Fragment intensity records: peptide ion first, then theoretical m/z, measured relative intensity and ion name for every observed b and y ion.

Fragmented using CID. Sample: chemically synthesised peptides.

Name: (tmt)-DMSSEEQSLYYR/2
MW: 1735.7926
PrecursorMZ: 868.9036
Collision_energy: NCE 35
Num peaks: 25
338.182 10 y2
345.197 86 b1
476.238 38 b2
501.246 23 y3
544.256 10 y8^2
563.270 43 b3
587.772 5 y9^2
614.330 17 y4
631.288 4 y10^2
650.302 27 b4
696.809 3 y11^2
701.362 26 y5
779.344 98 b5
829.420 100 y6
908.387 90 b6
958.463 83 y7
1036.445 43 b7
1087.505 26 y8
1123.478 38 b8
1174.537 42 y9
1236.562 47 b9
1261.570 73 y10
1392.610 92 y11
1399.625 49 b10
1562.688 34 b11

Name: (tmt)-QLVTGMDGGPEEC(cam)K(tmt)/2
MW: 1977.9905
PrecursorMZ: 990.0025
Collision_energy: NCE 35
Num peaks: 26
358.229 19 b1
376.276 8 y1
471.313 21 b2
536.306 15 y2
570.381 32 b3
665.349 12 y3
671.429 16 b4
705.316 2 y11^2
728.450 10 b5
794.392 2 y4
859.491 13 b6
891.444 15 y5
948.466 11 y6
974.518 71 b7
1005.487 100 y7
1031.539 5 b8
1088.561 9 b9
1120.514 16 y8
1251.555 5 y9
1308.576 20 y10
1314.656 8 b11
1409.624 29 y11
1443.699 9 b12
1508.692 10 y12
1603.729 4 b13
1621.776 11 y13

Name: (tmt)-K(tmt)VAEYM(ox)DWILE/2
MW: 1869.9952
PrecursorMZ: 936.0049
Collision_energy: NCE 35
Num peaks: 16
525.323 2 b5^2
560.308 2 y4
587.428 2 b1
598.841 2 b6^2
656.355 38 b7^2
686.497 2 b2
749.394 37 b8^2
757.534 2 b3
805.936 100 b9^2
862.478 58 b10^2
886.576 5 b4
1049.640 2 b5
1196.675 2 b6
1311.702 3 b7
1497.781 1 b8
1610.865 1 b9

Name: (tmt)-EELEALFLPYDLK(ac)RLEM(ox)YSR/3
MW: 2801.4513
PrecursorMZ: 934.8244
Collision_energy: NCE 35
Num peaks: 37
359.213 11 b1
425.214 4 y3
485.742 1 y7^2
488.255 27 b2
570.795 4 y8^2
572.250 13 y4
601.339 16 b3
627.337 64 y9^2
684.851 3 y10^2
701.292 9 y5
730.382 43 b4
766.382 3 y11^2
801.419 51 b5
814.376 19 y6
871.451 22 y13^2
916.998 16 b13^2
944.985 4 y14^2
970.477 2 y7
995.048 23 b14^2
1001.527 18 y15^2
1037.046 36 y16^2
1051.590 10 b15^2
1061.572 61 b7
1101.567 25 y17^2
1116.112 100 b16^2
1158.109 28 y18^2
1174.656 69 b8
1189.629 13 b17^2
1222.630 19 y19^2
1253.667 5 y9
1271.708 8 b9
1314.677 18 b19^2
1368.694 2 y10
1434.772 2 b10
1531.757 1 y11
1549.799 23 b11
1832.988 1 b13

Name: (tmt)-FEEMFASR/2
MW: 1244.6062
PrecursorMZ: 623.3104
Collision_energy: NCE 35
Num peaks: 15
175.119 3 y1
262.151 5 y2
306.152 1 y5^2
333.188 7 y3
377.239 37 b1
480.257 18 y4
506.281 92 b2
611.297 97 y5
635.324 98 b3
740.340 76 y6
766.364 100 b4
869.382 62 y7
913.433 81 b5
984.470 87 b6
1071.502 60 b7

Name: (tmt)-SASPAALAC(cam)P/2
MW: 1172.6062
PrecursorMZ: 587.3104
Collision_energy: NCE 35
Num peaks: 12
276.101 38 y2
347.138 7 y3
460.222 48 y4
475.271 7 b3
531.260 45 y5
572.324 45 b4
643.361 7 b5
699.349 3 y7
714.398 21 b6
827.482 31 b7
898.520 100 b8
1058.550 52 b9

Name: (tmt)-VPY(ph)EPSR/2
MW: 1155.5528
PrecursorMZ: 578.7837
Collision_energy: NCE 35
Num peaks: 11
175.119 4 y1
244.627 1 y4^2
329.239 57 b1
359.204 23 y3
414.668 3 y6^2
488.246 1 y4
669.321 2 b3
731.276 2 y5
798.364 25 b4
828.329 100 y6
982.448 4 b6

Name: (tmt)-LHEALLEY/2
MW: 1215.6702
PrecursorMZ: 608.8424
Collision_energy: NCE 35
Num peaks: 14
182.081 1 y1
311.124 5 y2
340.700 14 b4^2
343.254 1 b1
397.242 31 b5^2
424.208 4 y3
453.784 35 b6^2
480.313 5 b2
518.305 100 b7^2
537.292 2 y4
680.393 6 b4
793.477 21 b5
906.561 28 b6
1035.604 1 b7

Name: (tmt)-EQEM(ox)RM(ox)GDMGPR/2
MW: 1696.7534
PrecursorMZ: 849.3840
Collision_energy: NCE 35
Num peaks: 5
460.234 100 y4
533.747 25 b6^2
616.314 8 b3
670.281 8 y11^2
1238.534 42 b8